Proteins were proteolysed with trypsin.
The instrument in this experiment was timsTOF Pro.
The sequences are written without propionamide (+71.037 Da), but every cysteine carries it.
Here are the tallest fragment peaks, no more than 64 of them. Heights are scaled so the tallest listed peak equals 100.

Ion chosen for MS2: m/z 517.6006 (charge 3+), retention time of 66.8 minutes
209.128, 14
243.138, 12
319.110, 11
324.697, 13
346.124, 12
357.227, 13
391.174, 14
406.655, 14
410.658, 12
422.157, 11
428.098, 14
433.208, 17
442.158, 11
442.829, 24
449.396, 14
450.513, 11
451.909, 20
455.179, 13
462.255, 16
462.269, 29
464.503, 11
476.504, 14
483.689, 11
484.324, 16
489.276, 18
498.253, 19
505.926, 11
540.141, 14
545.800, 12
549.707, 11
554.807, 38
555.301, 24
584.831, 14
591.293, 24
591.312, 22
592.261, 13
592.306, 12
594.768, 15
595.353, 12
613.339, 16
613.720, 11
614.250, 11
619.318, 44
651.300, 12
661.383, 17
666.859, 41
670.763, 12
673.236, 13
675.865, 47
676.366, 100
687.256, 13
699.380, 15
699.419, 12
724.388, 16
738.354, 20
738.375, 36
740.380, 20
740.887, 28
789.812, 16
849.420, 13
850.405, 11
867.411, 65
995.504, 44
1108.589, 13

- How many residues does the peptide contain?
  Number of residues: 13.

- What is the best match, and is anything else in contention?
  AEELLKEFESEVK
Confidence in the match: near certain, 99%
Other contenders: none in contention

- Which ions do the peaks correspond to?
  867.411 y7
675.865 y11^2
995.504 y8
666.859 y11-18^2
554.807 y9^2
738.375 y6
740.887 y12^2 isotope
591.293 y5
740.380 y12^2
498.253 y8^2
462.255 y4
1108.589 y9
346.124 internal-ESE
545.800 y9-18^2

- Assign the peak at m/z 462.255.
  The peak at m/z 462.255 is assigned to y4, which represents the last 4 residues (SEVK), charge 1+.

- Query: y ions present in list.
  y4, y5, y6, y7, y8, y9, y11 and y12.

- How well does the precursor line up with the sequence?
  Theoretical m/z 517.6031; mass error -4.9 ppm.